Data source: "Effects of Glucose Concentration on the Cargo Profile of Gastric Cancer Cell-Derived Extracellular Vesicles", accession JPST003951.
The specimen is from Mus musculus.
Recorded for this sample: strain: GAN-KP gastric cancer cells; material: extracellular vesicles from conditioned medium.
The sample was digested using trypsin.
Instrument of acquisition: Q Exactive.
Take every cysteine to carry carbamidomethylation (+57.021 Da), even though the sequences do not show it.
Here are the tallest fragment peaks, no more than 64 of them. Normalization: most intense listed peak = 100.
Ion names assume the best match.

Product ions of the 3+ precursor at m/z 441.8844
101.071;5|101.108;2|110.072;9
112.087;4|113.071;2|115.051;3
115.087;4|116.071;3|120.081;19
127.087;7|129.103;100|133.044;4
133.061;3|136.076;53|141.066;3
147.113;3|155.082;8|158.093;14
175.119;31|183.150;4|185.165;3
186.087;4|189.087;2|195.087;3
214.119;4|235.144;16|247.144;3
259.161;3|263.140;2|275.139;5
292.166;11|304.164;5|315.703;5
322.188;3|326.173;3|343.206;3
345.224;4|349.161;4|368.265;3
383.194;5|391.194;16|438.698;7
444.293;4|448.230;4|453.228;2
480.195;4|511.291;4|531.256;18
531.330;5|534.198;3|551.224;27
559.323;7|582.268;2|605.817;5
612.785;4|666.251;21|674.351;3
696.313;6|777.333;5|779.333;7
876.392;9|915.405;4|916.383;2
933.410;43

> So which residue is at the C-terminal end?
Arginine [R].

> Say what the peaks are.
175.12 -> y1 +R, 304.16 -> y2 +E, 391.19 -> y3 +S, 551.22 -> y4 +C, 666.25 -> y5 +D, 779.33 -> y6 +L, 876.39 -> y7 +P, 438.70 -> y7++, 933.41 -> y8 +G, 531.26 -> y9++ +K, 612.79 -> y10++ +Y, 263.14 -> b2 +VY, 158.09 -> y1-NH3, 534.20 -> y4-NH3, 915.41 -> y8-H2O, 916.38 -> y8-NH3, 235.14 -> a2, 127.09 -> int. GP-CO, 155.08 -> int. GP, 292.17 -> int. YK, 326.17 -> int. PLD, 383.19 -> int. GPLD, 101.11 -> imm K, 112.09 -> imm R-NH3, 133.04 -> imm C(cam), 136.08 -> imm Y

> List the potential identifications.
VYKGPLDCSER [very strong]

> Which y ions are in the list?
y1, y2, y3, y4, y5, y6, y7, y8, y9 and y10.

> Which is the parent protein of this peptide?
Cation-independent mannose-6-phosphate receptor (Igf2r, Q07113), residues 2025 to 2035.